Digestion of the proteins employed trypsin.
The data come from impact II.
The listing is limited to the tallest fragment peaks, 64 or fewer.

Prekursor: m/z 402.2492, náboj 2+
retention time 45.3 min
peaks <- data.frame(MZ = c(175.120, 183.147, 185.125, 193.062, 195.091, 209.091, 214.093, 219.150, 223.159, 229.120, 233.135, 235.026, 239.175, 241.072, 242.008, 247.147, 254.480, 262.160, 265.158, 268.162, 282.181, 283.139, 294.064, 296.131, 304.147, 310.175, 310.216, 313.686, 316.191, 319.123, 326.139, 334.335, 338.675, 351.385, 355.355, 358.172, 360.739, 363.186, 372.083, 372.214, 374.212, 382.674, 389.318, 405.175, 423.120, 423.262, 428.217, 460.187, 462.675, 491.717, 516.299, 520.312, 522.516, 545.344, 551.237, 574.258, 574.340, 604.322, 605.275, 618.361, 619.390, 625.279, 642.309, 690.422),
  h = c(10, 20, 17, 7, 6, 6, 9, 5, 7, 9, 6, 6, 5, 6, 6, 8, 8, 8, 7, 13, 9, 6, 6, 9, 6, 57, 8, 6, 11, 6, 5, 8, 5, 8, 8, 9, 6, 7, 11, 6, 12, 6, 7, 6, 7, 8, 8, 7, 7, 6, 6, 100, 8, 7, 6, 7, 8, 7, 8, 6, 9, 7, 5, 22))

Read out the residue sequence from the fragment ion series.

Charge 2+ and m/z 402.2492 put the neutral mass of the precursor at 802.484 Da.

The y series is read from the C-terminus and starts from water plus a proton (19.018):
y2 310.175: +291.157 = a gap consistent with K + Y
y3 423.262: +113.087 = L/I
y4 520.312: +97.050 = P
y5 619.390: +99.078 = V
y6 690.422: +71.032 = A
MH+ - last y ion: 113.07 = L/I

Sequence with mass gaps: LAVPL<gap 291.157>. Leu and Ile weigh the same, so both are written L.

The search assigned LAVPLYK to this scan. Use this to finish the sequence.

291.157: YK, 291.158 by calculation
Whole peptide: calculated 802.495 Da, measured 802.484.

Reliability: 90%
Fragment annotation: 310.18 is y2, 423.26 is y3, 520.31 is y4, 619.39 is y5, 690.42 is y6, 185.13 is b2, 310.22 is internal VPL